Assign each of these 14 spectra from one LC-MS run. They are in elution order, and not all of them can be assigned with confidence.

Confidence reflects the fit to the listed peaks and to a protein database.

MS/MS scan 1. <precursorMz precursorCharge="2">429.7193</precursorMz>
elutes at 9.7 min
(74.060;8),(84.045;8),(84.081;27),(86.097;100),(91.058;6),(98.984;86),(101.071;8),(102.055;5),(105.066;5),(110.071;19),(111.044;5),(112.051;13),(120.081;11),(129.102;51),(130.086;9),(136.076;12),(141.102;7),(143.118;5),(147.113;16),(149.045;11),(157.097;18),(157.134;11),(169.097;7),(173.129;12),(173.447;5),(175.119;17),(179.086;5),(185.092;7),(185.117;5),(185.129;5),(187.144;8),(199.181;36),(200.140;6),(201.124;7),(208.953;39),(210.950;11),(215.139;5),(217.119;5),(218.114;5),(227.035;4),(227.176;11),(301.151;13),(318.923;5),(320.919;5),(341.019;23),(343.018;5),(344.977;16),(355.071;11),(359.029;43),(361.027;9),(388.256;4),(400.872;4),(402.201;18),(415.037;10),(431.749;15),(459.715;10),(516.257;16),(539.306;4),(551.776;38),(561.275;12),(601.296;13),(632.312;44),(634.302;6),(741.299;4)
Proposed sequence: no reliable match

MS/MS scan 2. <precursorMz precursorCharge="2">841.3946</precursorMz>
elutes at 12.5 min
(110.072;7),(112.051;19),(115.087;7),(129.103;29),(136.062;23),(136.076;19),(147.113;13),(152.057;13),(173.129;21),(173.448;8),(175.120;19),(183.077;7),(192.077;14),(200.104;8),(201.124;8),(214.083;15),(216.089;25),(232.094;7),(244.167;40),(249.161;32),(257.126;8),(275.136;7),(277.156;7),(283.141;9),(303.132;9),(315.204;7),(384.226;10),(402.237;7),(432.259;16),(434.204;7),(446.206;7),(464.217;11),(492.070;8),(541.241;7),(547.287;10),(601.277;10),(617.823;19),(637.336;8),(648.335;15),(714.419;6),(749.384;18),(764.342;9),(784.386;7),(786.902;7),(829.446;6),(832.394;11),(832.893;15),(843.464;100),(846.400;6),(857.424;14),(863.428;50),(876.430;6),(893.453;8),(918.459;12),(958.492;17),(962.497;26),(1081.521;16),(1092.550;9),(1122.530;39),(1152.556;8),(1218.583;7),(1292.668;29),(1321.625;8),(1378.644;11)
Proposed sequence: unassigned

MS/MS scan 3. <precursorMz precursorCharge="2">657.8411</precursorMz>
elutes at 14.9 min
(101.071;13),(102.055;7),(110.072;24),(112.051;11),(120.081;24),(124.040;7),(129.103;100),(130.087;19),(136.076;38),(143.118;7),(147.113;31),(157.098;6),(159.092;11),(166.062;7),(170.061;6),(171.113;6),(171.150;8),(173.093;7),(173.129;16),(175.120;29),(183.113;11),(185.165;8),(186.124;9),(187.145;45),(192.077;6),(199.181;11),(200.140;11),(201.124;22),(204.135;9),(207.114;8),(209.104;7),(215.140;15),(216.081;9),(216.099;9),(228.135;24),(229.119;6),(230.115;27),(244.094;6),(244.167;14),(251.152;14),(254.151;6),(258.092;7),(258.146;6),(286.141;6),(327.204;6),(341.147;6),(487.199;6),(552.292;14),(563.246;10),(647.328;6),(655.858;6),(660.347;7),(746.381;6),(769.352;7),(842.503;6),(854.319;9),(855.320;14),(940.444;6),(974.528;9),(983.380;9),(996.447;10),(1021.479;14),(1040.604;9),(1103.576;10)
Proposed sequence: DIQNALKDQNR
Estimated confidence: 0.30
Annotated peaks: y1+ +R 175.120 | y5+ 660.347 | b2+ +DI 229.119 | a2+ 201.124 | immonium Q 101.071

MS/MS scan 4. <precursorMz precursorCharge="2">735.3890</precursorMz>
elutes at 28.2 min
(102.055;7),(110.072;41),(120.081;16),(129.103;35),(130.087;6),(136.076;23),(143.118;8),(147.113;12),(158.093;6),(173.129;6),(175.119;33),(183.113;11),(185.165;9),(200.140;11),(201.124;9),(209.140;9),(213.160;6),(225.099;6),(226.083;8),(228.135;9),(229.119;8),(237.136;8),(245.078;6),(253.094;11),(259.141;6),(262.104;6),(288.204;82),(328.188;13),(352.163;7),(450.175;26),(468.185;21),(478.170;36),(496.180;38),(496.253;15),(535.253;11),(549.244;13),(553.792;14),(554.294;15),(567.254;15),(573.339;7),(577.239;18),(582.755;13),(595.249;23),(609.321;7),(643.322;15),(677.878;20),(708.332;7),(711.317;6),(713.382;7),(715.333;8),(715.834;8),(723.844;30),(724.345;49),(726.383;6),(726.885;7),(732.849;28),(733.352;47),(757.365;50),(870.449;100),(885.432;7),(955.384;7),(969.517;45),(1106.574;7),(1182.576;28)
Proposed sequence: DRTPSSINPVDLR
Estimated confidence: 0.50
Annotated peaks: y1+ +R 175.119 | y2+ +L 288.204 | y12++ 677.878 | b11+ 1182.576 | y1-NH3+ 158.093 | precursor-H2O++ 726.383 | precursor-NH3++ 726.885

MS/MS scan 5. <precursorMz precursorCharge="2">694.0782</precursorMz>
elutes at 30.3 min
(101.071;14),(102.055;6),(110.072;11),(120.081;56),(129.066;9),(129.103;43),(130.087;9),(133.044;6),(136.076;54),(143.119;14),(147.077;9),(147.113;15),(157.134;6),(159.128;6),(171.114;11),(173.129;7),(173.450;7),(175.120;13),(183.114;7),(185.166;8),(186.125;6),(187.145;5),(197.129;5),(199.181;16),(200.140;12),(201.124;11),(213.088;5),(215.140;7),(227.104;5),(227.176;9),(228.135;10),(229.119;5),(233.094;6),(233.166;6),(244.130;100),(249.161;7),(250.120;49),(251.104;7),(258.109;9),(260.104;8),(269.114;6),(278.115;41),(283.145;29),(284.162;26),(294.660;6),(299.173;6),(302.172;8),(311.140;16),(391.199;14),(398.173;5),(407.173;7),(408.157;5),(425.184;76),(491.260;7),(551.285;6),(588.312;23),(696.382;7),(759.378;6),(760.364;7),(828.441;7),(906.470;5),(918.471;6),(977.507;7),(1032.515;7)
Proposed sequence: none found

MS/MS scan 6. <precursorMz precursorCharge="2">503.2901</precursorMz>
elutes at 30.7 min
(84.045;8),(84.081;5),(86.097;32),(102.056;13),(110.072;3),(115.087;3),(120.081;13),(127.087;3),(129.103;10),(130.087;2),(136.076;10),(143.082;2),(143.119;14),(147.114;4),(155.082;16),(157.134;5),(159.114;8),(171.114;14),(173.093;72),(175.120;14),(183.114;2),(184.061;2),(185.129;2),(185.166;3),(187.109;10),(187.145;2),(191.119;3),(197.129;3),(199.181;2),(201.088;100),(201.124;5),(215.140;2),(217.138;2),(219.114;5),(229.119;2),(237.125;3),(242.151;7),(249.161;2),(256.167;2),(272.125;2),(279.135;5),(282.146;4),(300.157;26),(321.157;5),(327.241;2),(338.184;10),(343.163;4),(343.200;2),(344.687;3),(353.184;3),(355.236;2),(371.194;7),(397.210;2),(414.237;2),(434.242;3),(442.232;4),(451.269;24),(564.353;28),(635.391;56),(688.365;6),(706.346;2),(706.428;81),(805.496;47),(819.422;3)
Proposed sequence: no confident match

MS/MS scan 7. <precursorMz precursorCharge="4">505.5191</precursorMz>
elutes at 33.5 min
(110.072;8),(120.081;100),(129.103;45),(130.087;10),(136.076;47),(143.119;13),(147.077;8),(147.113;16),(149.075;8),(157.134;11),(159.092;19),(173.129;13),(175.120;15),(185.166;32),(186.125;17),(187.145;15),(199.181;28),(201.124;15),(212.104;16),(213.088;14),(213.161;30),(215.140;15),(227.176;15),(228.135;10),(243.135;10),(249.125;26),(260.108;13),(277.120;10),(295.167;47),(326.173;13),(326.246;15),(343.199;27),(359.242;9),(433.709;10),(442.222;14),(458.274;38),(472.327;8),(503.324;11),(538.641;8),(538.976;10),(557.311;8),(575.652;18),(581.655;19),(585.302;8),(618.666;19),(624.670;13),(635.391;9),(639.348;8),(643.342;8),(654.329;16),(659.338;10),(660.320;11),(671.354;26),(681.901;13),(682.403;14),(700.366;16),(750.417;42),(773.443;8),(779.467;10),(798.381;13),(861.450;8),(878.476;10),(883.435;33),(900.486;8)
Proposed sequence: LSFPSHVNRVNWRNHR
Estimated confidence: 0.25
Annotated peaks: y1+ +R 175.120 | b2+ +LS 201.124 | a2+ 173.129 | immonium H 110.072 | immonium F 120.081 | immonium W 159.092

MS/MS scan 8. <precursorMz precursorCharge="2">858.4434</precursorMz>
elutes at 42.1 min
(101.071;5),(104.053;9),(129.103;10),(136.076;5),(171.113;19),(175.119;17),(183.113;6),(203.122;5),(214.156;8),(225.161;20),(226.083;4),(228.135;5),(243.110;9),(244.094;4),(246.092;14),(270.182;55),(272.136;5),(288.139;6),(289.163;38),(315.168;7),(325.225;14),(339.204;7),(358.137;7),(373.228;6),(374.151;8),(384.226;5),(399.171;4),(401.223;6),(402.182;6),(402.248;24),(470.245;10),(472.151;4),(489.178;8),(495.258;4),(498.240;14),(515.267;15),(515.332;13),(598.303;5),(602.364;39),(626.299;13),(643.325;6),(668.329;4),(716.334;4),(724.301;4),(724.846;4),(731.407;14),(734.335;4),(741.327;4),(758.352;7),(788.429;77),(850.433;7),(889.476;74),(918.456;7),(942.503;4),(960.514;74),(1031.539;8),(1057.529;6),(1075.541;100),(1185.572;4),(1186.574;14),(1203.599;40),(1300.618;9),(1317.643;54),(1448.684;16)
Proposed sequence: QITENVIAIENADSAK
Estimated confidence: 0.55
Annotated peaks: y7+ 734.335 | y9+ +AI 918.456 | y10+ +I 1031.539 | y1-H2O+ 129.103 | y7-H2O+ 716.334 | b6-NH3+ 668.329 | a1+ 101.071 | a2+ 214.156

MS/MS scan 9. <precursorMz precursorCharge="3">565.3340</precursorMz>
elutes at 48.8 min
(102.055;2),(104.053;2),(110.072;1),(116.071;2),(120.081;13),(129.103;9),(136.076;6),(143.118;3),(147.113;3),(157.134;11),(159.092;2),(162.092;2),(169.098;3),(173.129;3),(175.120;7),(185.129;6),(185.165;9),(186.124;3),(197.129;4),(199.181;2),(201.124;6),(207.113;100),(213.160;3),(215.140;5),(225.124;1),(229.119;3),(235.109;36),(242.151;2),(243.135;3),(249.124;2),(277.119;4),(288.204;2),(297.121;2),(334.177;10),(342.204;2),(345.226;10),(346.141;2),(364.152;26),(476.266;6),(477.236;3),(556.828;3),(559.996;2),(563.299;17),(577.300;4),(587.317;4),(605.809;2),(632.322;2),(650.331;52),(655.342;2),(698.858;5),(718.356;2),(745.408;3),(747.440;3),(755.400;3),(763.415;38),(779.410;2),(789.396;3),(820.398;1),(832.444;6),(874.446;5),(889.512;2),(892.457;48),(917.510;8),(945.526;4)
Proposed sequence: unknown

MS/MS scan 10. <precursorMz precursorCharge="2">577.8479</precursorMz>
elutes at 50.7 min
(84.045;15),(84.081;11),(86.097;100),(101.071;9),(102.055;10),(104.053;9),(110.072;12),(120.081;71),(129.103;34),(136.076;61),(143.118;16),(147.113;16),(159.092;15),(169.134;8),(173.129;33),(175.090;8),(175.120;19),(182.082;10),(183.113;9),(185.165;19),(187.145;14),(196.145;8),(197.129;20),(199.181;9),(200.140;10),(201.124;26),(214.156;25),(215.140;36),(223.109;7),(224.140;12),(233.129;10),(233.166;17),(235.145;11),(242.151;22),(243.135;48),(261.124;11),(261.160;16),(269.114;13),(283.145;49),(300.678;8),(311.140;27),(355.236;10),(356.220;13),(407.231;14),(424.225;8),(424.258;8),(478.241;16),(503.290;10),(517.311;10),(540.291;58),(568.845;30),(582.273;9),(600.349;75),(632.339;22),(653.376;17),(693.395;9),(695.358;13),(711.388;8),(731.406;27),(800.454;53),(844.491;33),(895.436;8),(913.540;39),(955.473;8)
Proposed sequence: QLISIPAGLSR
Estimated confidence: 0.85
Mods: none | Calculated monoisotopic mass: 1153.6819 Da | Cleavages seen: 5 of 10 | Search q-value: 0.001 | Order not shown by the fragments: Q1-L2, S4-I5, A7-S10
Annotated peaks: y1+ +R 175.120 | y5+ 503.290 | y6+ +P 600.349 | y6++ 300.678 | b2+ +QL 242.151 | b3+ +I 355.236 | b2-H2O+ 224.140 | b4-H2O+ 424.258 | a1+ 101.071 | a2+ 214.156 | precursor-H2O++ 568.845 | immonium Q-NH3 84.045 | immonium L/I 86.097

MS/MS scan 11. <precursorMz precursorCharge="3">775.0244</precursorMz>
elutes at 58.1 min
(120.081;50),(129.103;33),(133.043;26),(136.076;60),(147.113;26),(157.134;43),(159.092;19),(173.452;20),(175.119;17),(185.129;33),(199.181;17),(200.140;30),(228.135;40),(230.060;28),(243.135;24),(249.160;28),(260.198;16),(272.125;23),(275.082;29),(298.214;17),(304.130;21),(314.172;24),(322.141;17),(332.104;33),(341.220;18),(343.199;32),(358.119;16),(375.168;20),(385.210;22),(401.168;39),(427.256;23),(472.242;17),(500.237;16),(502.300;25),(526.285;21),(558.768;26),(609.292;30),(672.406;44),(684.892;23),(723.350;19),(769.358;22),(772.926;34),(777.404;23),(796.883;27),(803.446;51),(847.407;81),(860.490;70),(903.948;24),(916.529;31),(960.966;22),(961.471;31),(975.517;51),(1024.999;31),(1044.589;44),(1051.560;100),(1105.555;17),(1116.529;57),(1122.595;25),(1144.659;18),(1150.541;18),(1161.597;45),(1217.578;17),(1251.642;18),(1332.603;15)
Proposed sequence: unknown

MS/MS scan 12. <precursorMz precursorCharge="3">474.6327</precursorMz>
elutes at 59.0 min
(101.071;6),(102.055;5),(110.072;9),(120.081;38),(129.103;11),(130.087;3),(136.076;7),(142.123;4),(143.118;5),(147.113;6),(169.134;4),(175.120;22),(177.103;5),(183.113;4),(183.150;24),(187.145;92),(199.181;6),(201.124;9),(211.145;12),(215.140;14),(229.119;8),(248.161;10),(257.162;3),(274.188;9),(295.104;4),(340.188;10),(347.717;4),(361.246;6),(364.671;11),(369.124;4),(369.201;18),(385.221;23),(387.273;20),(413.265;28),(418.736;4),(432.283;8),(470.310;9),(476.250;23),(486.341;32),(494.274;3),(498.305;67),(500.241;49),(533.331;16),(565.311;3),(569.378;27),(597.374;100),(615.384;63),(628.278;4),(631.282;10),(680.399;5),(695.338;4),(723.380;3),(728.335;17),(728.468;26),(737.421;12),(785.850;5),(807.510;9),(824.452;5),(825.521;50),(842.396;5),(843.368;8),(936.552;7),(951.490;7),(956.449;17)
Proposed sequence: AGKLLNPLVQQLK
Estimated confidence: 0.85
Mods: none | Calculated monoisotopic mass: 1420.8766 Da | Cleavages seen: 5 of 12 | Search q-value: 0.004 | Order not shown by the fragments: A1-K3, L4-N6, V9-L12
Annotated peaks: y1+ +K 147.113 | y5+ 615.384 | y6+ +L 728.468 | y7+ +P 825.521 | y7++ 413.265 | b3+ +AGK 257.162 | b6+ +LLN 597.374 | b7++ +P 347.717 | b8+ +L 807.510 | y1-H2O+ 129.103 | y1-NH3+ 130.087 | y4-H2O+ 498.305 | a2+ 101.071 | a6+ 569.378
Probable second peptide in the scan: TLIDSLHEFNPMMGHR, charge 4, m/z 475.23; its peaks: y1+ 175.120 | b2+ 215.140 | y3+ 369.201 | y4+ 500.241 | y5+ 631.282 | y6+ 728.335

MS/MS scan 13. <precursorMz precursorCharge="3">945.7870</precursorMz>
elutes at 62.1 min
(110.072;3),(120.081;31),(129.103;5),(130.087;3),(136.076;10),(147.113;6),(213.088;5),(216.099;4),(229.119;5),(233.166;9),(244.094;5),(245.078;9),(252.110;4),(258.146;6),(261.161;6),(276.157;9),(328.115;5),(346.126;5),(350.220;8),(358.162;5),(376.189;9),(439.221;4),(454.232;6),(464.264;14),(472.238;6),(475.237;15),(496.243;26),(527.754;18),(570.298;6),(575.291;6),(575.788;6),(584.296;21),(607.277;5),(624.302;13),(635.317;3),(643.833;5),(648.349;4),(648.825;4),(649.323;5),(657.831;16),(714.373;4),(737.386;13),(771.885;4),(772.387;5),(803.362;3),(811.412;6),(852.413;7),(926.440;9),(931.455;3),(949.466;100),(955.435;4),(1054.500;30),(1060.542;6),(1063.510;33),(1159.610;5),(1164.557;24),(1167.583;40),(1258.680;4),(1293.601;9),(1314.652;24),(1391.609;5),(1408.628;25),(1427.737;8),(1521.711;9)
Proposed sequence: no reliable match

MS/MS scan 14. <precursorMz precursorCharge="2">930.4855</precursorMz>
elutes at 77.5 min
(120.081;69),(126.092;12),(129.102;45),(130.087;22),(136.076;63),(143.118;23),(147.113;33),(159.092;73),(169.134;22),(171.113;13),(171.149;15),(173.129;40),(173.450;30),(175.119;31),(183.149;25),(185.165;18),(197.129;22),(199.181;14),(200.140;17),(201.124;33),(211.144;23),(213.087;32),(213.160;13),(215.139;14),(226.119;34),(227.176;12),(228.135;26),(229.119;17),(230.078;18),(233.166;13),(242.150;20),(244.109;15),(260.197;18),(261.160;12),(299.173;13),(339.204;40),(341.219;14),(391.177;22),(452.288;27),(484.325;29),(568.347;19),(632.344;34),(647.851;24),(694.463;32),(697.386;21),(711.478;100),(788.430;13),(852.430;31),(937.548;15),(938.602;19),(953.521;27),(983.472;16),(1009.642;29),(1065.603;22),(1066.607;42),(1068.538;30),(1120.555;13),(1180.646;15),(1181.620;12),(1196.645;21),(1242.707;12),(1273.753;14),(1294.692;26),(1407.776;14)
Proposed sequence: unassigned

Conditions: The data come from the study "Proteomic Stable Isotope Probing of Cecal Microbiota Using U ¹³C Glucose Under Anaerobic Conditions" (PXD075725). Proteomic stable isotope probing was used to identify active members of mouse cecal microbiota that assimilate carbon from glucose. Cecal microbiota were incubated anaerobically in deoxygenated M9 medium with 100% U-13C glucose, and proteins were analysed by metaproteomics to measure 13C incorporation. Proteins extracted from anaerobic cultures, FASP trypsin digestion (30 kDa filters), desalted; 1 µg peptides on XSelect CSH C18 nanoLC, 90 min gradient, Orbitrap Fusion DDA, HCD MS2 at 30,000 resolution, 5 m/z isolation window. The peptides come from proteins digested with trypsin. Precursors were fragmented using HCD; instrument: Orbitrap Fusion Lumos.